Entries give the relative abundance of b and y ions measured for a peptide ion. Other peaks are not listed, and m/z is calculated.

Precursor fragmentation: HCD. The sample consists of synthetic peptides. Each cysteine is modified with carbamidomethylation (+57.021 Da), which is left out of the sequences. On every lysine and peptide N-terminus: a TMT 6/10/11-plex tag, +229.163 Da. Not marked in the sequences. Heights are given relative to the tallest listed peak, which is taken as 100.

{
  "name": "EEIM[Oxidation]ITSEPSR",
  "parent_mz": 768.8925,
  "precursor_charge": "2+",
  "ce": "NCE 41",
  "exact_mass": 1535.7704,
  "mz": [175.119,262.151,359.204,488.246,575.278,601.339,676.326,748.375,789.410,861.459],
  "height": [46.0,3.0,100.0,77.0,19.0,37.0,9.0,10.0,10.0,2.0],
  "annotation": ["y1","y2","y3","y4","y5","b3","y6","b4","y7","b5"]
}

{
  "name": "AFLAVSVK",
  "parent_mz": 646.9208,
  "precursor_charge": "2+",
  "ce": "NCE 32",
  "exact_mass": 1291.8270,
  "mz": [301.207,376.276,448.276,475.344,561.360,562.376,632.397,661.445,731.465,732.482,818.497,845.566,917.566,992.634],
  "height": [81.0,70.0,75.0,27.0,68.0,100.0,80.0,49.0,47.0,78.0,22.0,28.0,7.0,28.0],
  "annotation": ["b1","y1","b2","y2","b3","y3","b4","y4","b5","y5","b6","y6","b7","y7"]
}

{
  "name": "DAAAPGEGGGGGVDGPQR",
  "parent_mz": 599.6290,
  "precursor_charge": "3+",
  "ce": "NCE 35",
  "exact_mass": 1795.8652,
  "mz": [175.119,345.197,400.230,416.234,457.252,478.731,487.271,558.308,572.279,620.289,655.361,671.347,712.383,728.369,785.390,841.425,842.411,898.447,899.433,955.468,956.454,1085.497,1126.533,1142.518],
  "height": [9.0,5.0,4.0,6.0,48.0,1.0,31.0,100.0,31.0,10.0,1.0,5.0,12.0,10.0,9.0,9.0,12.0,3.0,10.0,2.0,17.0,2.0,2.0,4.0],
  "annotation": ["y1","b1","y3","b2","y4","y11²⁺","b3","b4","y5","y14²⁺","b5","y6","b6","y7","y8","b7","y9","b8","y10","b9","y11","y12","b12","y13"]
}